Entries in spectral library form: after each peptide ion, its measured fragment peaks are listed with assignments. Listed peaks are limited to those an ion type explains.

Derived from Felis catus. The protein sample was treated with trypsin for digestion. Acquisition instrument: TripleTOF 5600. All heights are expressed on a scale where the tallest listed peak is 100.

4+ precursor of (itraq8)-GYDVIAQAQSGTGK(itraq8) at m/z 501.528
* 101.07  3 immonium Q
* 136.08  8 immonium Y
* 172.11  3 int(AQ-CO)
* 200.10  19 int(AQ)
* 271.14  6 int(AQA)
* 305.21  5 whole tag
* 313.19  3 int(IAQ)
* 362.23  21 b1+
* 451.31  9 y1+
* 497.30  7 a2+
* 508.34  18 y2+
* 525.30  9 b2+
* 609.38  3 y3+
* 640.32  100 b3+
* 666.41  5 y4+
* 735.42  10 y5-H2O+
* 739.39  33 b4+
* 753.45  6 y5+
* 852.48  8 b5+
* 923.52  3 b6+
ID confidence: 0.99